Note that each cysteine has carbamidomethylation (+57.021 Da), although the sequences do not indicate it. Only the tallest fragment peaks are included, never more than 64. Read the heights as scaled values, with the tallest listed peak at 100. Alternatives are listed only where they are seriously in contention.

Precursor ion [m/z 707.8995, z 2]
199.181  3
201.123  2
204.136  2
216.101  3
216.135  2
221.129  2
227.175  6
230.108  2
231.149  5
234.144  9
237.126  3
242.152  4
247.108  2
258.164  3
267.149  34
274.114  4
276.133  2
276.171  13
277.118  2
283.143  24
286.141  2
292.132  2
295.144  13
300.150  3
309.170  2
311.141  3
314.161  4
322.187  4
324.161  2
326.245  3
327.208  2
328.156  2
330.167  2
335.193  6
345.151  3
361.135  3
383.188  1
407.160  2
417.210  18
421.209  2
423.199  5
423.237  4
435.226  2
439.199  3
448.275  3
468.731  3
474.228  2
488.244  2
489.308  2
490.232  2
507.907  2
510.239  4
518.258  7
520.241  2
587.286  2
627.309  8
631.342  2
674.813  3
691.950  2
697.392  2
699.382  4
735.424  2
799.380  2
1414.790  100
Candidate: KFFSAVSTVLTSK
Reliability: likely, 70%
Not ruled out: other (long shot, 30%)
Measured neutral mass: 1413.784 Da
Assigned peaks:
216.135: y2-H2O+
234.144: y2+
276.171: b2+
335.193: y3+
423.237: b3+
448.275: y4+
699.382: precursor-NH3++
735.424: y7+
1414.790: precursor+

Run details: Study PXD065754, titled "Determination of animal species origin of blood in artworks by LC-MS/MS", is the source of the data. Conditions of this sample: extract: tryptic peptide digest. Digestion enzyme: trypsin. MS/MS acquired on timsTOF HT.